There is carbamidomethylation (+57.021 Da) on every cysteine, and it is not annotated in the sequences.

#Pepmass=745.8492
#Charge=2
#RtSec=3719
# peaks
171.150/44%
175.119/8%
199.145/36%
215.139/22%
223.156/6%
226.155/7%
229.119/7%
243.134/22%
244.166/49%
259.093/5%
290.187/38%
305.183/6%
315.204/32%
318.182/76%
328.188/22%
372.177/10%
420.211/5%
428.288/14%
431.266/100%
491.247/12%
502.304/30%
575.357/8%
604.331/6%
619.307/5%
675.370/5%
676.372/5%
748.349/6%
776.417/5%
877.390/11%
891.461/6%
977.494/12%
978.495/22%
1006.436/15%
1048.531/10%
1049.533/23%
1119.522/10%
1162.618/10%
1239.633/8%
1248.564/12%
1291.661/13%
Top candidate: IEELEEEVESER, very high, 99%
Monoisotopic mass: 1489.6784 Da | Mass error: +3.7 ppm | Matched intensity: 16% | Backbone bonds with an ion: 7 of 11
Fragment assignments: 175.119 -> y1 | 215.139 -> a2 | 243.134 -> b2 | 372.177 -> b3 | 619.307 -> y5 | 748.349 -> y6 | 877.390 -> y7 | 1006.436 -> y8 | 1119.522 -> y9 | 1248.564 -> y10
Another precursor seems to contribute: VVELASNTAIADSAK (2+, m/z 744.90): 199.145 -> b2 | 305.183 -> y3 | 328.188 -> b3 | 420.211 -> y4 | 491.247 -> y5 | 604.331 -> y6 | 675.370 -> y7 | 776.417 -> y8 | 977.494 -> y10 | 1048.531 -> y11

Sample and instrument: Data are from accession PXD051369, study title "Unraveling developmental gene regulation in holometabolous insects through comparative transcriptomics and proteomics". Sample origin: Bombyx mori. Recorded for this sample: material: whole animal; time: pupa, day 3 post-pupation; stage: pupa. Digested with trypsin. MS2 spectra: HCD, acquired on Orbitrap Exploris 480.